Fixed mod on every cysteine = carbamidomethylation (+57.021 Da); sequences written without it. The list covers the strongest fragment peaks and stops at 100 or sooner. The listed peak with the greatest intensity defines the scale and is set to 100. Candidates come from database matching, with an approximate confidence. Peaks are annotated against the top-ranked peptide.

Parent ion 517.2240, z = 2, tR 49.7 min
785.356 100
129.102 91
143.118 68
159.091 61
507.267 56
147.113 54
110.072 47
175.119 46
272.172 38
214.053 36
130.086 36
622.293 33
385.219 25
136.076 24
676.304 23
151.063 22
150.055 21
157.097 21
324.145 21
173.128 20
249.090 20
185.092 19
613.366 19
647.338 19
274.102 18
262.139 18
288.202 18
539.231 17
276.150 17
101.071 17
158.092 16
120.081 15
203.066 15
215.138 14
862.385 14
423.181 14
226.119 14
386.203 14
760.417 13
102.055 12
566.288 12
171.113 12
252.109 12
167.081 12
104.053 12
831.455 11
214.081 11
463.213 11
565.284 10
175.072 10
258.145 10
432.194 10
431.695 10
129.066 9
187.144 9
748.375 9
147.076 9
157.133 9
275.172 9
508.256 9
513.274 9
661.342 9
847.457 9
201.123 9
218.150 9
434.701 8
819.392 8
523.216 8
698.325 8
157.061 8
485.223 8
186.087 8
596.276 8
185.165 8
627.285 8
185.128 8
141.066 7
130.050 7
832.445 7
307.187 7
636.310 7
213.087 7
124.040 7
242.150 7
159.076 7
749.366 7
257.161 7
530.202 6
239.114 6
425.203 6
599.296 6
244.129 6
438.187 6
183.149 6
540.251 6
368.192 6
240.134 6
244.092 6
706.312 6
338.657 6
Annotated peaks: 175.119 (y1), 507.267 (y4), 622.293 (y5), 785.356 (y6), 249.090 (b2), 158.092 (y1-NH3), 185.092 (b2-CH4SO), 485.223 (precursor-CH4SO++), 101.071 (immonium Q), 104.053 (immonium M), 120.081 (immonium F), 136.076 (immonium Y)
Candidate peptides:
* TM[Oxidation]YDGFQR: almost certain, 98%
Modifications: oxidation on M2
Molecular formula: C44H64N12O15S
Monoisotopic mass: 1032.4335 Da
Mass error: -0.0 ppm
Intensity explained: 22%
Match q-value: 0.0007
Protein: Long-chain-fatty-acid--CoA ligase 1 (Acsl1, P41216)
Location: 92-99
Species: Mus musculus
Residues whose order the peaks leave open: T1-M2, G5-Q7

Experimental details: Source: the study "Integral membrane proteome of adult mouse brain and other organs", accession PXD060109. The sample originates from Mus musculus. Sample details: genotype: wild type; material: skeletal muscle; extract: integral membrane fraction (carbonate-extracted); time: adult. Digestion: trypsin.